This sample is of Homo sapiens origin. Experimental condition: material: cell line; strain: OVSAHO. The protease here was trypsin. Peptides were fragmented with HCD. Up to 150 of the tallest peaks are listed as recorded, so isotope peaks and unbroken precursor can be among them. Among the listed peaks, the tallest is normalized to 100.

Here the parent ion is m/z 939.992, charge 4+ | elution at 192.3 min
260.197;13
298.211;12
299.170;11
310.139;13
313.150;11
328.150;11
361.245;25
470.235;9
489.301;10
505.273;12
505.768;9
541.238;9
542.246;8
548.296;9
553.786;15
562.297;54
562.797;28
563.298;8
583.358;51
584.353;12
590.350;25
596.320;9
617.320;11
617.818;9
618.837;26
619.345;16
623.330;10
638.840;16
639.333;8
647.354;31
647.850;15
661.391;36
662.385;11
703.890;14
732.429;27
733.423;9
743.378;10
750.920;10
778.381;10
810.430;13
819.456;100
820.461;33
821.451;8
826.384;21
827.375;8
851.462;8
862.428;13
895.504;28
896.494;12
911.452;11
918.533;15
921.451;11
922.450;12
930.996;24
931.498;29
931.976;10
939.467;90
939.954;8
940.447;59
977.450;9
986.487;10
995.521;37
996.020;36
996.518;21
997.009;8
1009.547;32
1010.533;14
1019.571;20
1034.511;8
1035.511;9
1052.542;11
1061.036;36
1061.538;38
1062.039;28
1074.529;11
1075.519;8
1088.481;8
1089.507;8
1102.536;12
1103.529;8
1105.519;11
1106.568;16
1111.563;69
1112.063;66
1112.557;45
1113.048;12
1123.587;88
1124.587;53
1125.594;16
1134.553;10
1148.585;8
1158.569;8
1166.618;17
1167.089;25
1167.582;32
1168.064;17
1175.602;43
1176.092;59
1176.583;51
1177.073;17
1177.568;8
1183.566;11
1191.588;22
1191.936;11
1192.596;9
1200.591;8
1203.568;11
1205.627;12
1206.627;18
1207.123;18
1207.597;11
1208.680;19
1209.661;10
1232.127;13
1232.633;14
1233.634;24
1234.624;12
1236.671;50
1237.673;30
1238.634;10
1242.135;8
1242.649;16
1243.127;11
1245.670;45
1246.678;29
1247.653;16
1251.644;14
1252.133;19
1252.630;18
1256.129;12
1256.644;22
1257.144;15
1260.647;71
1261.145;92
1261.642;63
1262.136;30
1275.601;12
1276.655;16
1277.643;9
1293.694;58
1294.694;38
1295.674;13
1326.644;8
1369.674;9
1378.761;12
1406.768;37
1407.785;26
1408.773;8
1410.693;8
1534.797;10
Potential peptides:
- ALIERPSQNNIGIQTMEC(cam)SLRVPETVSAATQTIK via the M+1 peak - 90%
Mods: carbamidomethylation on C18
Elemental formula: C158H271N47O54S2
Explained intensity: 67%
From protein: TP53-binding protein 1 (TP53BP1, Q12888)
Protein's organism: Homo sapiens
Residues whose order the peaks leave open: A1-I3, E4-R5, P6-Q8, C18-L20, P23-E24, I33-K34
Ion assignments: 819.456 -> y8, 1261.145 -> y23++ 13C, 1123.587 -> b10, 1260.647 -> y23++, 1111.563 -> y20++, 1112.063 -> y20++ 13C, 1261.642 -> y23++ 13C2, 1293.694 -> b12, 562.297 -> b10++, 1124.587 -> b10 13C, 583.358 -> b5, 1236.671 -> b11, 1245.670 -> y12, 1112.557 -> y20++ 13C2, 1175.602 -> y21++, 1294.694 -> b12 13C, 1061.538 -> y19++ 13C, 1406.768 -> b13, 995.521 -> y18++, 1061.036 -> y19++, 996.020 -> y18++ 13C, 661.391 -> y6, 820.461 -> y8 13C, 1009.547 -> b9, 1167.582 -> y21-NH3++ 13C, 647.354 -> b12++, 1262.136 -> y23++ 13C3, 1237.673 -> b11 13C, 1246.678 -> y12 13C, 931.498 -> y17++ 13C, 562.797 -> b10++ 13C, 895.504 -> b8, 1062.039 -> y19++ 13C2, 732.429 -> y7, 618.837 -> b11++, 361.245 -> y3, 1167.089 -> y21-NH3++, 590.350 -> y5, 930.996 -> y17++, 996.518 -> y18++ 13C2, 1019.571 -> y10, 1208.680 -> a11, 1206.627 -> b21++, 1207.123 -> b21++ 13C, 1247.653 -> b22-NH3++, 1106.568 -> b10-NH3, 1276.655 -> b12-NH3, 1125.594 -> b10 13C2, 638.840 -> b12-NH3++, 647.850 -> b12++ 13C, 918.533 -> y9, 553.786 -> b10-NH3++, 703.890 -> b13++, 1232.633 -> y22++ 13C, 1251.644 -> y23-H2O++, 260.197 -> y2, 1232.127 -> y22++, 310.139 -> int PET-H2O, 1295.674 -> b23-H2O++, 1256.129 -> b22++, 505.273 -> b9++, 298.211 -> b3, 1102.536 -> y20-H2O++, 313.150 -> int PSQ, 299.170 -> int GIQ, 328.150 -> int PET, 1052.542 -> y19-NH3++, 489.301 -> y4, 623.330 -> y12++, 750.920 -> y14++, 470.235 -> int ERPS, 541.238 -> int PSQNN, 563.298 -> b10++ 13C2, 1410.693 -> b25-H2O++, 542.246 -> int PSQNN 13C